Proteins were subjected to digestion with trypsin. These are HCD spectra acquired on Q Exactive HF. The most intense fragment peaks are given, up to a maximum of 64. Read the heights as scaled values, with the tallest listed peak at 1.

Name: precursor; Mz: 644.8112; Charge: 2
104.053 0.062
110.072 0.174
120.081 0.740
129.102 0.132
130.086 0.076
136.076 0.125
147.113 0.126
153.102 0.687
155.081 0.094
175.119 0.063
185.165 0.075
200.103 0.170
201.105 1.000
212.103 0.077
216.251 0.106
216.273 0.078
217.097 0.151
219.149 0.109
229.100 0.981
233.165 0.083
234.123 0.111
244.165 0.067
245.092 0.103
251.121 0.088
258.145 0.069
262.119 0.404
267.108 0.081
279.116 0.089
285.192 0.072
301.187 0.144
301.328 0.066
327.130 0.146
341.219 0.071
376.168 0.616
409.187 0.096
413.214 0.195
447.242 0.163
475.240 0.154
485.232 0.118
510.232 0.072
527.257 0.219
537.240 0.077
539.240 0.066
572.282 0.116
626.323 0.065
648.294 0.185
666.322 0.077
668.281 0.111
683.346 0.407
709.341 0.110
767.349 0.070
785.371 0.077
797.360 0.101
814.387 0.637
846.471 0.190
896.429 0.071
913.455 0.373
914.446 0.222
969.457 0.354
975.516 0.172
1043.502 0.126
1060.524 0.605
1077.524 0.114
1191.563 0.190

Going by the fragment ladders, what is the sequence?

A neutral mass of 1287.608 Da follows from the precursor at m/z 644.8112 with charge 2+.

y ions read from the C-terminal end; the starting point is water plus a proton (19.018):
y1 147.113: +128.095 = K
y3 413.214: +266.101 = a gap that fits E + H (order open)
y4 527.257: +114.043 = N
y5 626.323: +99.066 = V
y6 683.346: +57.023 = G
y7 814.387: +131.041 = M
y8 913.455: +99.068 = V
y9 1060.524: +147.069 = F
y10 1191.563: +131.039 = M
Last y ion to whole peptide (MH+): 97.05 = P

For the b series, read from the N-terminus and start from a proton (1.007):
b2 229.100: +228.093 = a gap that fits D + L/I, or E + V, or M + P, or N + N (order open)
b3 376.168: +147.068 = F
b4 475.240: +99.072 = V

Putting the steps together: PMFVMGVN{266.101}K. This is not a full sequence.

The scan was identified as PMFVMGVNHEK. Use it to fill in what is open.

HE accounts for the 266.101 gap (calc. 266.102).
Its calculated mass is 1287.610 Da, and the precursor gives 1287.608.

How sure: secure, 99%
Peak labels:
* 104.053 = immonium M
* 110.072 = immonium H
* 120.081 = immonium F
* 129.102 = y1-H2O
* 130.086 = y1-NH3
* 147.113 = y1
* 201.105 = a2
* 229.100 = b2
* 251.121 = internal MF-CO
* 258.145 = y2-H2O
* 267.108 = internal HE
* 279.116 = internal MF
* 376.168 = b3
* 413.214 = y3
* 447.242 = a4
* 475.240 = b4
* 510.232 = y4-NH3
* 527.257 = y4
* 626.323 = y5
* 666.322 = y6-NH3
* 683.346 = y6
* 797.360 = y7-NH3
* 814.387 = y7
* 896.429 = y8-NH3
* 913.455 = y8
* 1043.502 = y9-NH3
* 1060.524 = y9
* 1191.563 = y10